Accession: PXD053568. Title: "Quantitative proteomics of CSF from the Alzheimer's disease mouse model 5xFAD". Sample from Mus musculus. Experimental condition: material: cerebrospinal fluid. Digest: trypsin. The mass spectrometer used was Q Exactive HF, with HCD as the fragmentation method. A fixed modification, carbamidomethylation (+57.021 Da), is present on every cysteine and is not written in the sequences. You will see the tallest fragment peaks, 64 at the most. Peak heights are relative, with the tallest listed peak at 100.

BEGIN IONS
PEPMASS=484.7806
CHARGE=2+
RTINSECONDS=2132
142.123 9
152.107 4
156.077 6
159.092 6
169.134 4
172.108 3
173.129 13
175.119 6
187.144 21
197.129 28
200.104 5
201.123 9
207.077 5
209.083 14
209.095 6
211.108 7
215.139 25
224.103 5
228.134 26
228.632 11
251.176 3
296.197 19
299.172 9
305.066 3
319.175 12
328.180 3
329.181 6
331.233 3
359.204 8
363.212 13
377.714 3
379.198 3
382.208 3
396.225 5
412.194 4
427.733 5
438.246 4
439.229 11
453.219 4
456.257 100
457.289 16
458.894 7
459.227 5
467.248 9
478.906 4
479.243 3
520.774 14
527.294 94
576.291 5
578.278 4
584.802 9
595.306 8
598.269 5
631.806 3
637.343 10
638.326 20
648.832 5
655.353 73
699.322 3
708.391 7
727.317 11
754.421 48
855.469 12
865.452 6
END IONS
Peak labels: 175.119 y1 +R; 359.204 y3 +PS; 456.257 y4 +P; 228.632 y4(2+); 527.294 y5 +A; 655.353 y6 +Q; 328.180 y6(2+); 754.421 y7 +V; 377.714 y7(2+); 855.469 y8 +T; 215.139 b2 +LT; 438.246 y4-H2O; 439.229 y4-NH3; 637.343 y6-H2O; 638.326 y6-NH3; 319.175 y6-H2O(2+); 197.129 b2-H2O; 296.197 b3-H2O; 187.144 a2; 172.108 internal QA-CO; 173.129 internal TV-CO; 200.104 internal QA; 201.123 internal TV; 228.134 internal VQ; 299.172 internal VQA; 329.181 internal TVQ; 396.225 internal VQAP
Leading candidate: LTVQAPPSR, probability 0.99
Elemental formula: C42H73N13O13
Theoretical neutral mass: 967.5451 Da
Matched intensity: 72%
Bond coverage: 7 of 8
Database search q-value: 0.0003
Precursor neutral mass: 967.547 Da